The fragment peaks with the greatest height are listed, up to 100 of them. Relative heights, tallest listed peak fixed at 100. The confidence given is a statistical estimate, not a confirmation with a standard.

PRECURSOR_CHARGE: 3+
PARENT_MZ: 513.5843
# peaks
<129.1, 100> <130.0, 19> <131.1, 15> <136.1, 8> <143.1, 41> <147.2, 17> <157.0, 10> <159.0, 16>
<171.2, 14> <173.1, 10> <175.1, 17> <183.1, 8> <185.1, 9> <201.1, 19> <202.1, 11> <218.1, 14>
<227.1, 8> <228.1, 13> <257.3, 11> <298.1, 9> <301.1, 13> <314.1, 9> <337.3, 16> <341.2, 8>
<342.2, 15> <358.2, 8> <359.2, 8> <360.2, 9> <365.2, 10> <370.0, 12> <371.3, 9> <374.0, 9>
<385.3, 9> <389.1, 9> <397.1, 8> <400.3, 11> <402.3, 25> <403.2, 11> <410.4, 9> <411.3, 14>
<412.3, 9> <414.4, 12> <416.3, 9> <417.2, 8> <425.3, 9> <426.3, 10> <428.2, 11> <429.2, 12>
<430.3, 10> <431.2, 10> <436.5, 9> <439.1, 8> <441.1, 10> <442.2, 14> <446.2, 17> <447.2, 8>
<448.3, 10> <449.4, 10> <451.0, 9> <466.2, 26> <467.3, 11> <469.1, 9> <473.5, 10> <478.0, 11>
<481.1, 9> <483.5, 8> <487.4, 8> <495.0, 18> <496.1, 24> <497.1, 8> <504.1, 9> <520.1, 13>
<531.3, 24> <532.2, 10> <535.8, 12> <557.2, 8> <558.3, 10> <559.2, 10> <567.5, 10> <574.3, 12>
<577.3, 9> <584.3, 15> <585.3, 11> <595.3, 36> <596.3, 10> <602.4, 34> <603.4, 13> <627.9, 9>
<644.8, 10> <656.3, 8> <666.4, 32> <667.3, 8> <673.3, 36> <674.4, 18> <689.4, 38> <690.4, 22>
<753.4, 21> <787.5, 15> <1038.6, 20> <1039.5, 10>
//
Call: VKNSEDLSAETM[Oxidation]AK
Estimated probability: 0.99
Modified residues: oxidation on M12
Calculated monoisotopic mass: 1537.7294 Da
Precursor mass error: +1.1 ppm
Explained intensity: 32%
Species: Mus musculus
Measured neutral mass: 1537.731 Da
Order taken from the database: V1-K2
Ions assigned: y1 at 147.2; y2 at 218.1; y3 at 365.2; y3++ at 183.1; y4 at 466.2; y5 at 595.3; y6 at 666.4; y7 at 753.4; b2 at 228.1; b3 at 342.2; b4 at 429.2; b5 at 558.3; b6 at 673.3; b6++ at 337.3; y1-H2O at 129.1; y2-NH3 at 201.1; y4-H2O at 448.3; y12++ or b6-NH3 at 656.3; y4 iso1 at 467.3; y5 iso1 at 596.3; y6 iso1 at 667.3; b6 iso1 at 674.4

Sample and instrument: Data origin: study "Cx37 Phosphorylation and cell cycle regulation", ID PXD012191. The biological material was derived from Mus musculus. Experimental condition: strain: iRin37-WT (rat insulinoma cell line); material: cells, immunoprecipitated Cx37 gel band; genotype: doxycycline-inducible wild type Cx37; time: 24 h doxycycline induction; extract: Cx37 immunoprecipitation, in-gel trypsin digest. What were the spectra measured on? Orbitrap Fusion Lumos. MS2 resolution: low (0.5 m/z tolerance).